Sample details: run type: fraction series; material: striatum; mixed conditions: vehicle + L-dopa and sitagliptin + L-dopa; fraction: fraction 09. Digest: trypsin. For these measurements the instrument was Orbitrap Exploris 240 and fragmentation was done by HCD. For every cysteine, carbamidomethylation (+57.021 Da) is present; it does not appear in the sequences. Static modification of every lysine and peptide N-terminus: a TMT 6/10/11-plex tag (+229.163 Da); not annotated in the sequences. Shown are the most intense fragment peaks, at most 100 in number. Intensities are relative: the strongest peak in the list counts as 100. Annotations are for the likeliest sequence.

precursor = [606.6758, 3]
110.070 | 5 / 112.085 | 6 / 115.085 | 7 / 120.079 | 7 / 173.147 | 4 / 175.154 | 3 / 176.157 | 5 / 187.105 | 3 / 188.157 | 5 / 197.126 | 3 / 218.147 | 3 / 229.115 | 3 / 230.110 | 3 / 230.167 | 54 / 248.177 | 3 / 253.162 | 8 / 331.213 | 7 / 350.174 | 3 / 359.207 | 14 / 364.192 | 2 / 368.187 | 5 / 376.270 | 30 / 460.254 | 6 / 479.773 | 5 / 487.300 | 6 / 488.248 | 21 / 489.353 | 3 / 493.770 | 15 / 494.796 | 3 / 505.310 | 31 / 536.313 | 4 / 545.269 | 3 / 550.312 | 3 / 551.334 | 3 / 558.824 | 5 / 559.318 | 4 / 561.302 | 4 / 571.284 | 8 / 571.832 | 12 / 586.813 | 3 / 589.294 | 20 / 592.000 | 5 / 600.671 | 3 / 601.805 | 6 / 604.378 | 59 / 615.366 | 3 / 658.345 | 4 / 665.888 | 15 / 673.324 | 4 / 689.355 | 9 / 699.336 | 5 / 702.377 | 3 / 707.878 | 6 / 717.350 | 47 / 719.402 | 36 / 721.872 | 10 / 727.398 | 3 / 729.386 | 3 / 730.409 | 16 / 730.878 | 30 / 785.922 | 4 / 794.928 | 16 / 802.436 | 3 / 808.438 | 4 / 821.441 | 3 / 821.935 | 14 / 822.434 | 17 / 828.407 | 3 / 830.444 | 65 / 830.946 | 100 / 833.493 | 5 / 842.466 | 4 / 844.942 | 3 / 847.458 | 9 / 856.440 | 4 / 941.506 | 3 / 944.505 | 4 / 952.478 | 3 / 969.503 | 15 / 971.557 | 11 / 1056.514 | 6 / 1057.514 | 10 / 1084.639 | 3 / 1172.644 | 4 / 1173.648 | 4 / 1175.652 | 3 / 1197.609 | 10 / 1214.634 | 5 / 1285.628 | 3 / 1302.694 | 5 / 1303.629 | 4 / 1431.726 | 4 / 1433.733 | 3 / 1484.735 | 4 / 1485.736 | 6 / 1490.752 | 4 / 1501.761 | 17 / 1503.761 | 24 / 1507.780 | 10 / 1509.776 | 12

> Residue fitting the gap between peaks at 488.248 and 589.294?
The residue mass of threonine (T) is 101.048, which matches the gap of 101.046.

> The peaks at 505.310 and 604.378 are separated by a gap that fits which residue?
Gap 99.068: valine (V), residue mass 99.068.

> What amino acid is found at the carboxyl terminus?
That is lysine (K).

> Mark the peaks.
376.270 [y1]; 505.310 [y2]; 253.162 [y2^2]; 604.378 [y3]; 719.402 [y4]; 494.796 [y6^2]; 551.334 [y7^2]; 615.366 [y8^2]; 665.888 [y9^2]; 730.409 [y10^2]; 359.207 [b1]; 488.248 [b2]; 589.294 [b3]; 717.350 [b4]; 493.770 [b6^2]; 550.312 [b7^2]; 1214.634 [b8]; 721.872 [b10^2]; 487.300 [y2-H2O]; 702.377 [y4-NH3]; 971.557 [y6-NH3]; 1084.639 [y7-NH3]; 571.284 [b3-H2O]; 699.336 [b4-H2O]; 969.503 [b6-NH3]; 1197.609 [b8-NH3]; 331.213 [a1]; 460.254 [a2]; 561.302 [a3]; 689.355 [a4]; 600.671 [parent-H2O^3]; 229.115 [int(LD)]; 230.110 [int(TQ)]; 112.085 [imm. R-NH3]; 230.167 [intact tag]

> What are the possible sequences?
{"EETQLRLDVEK": 0.99}

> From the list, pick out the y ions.
y1, y2, y3, y4, y6, y7, y8, y9 and y10.

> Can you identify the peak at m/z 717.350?
Assignment for m/z 717.350: b4, i.e. the first 4 residues (EETQ), charge 1+.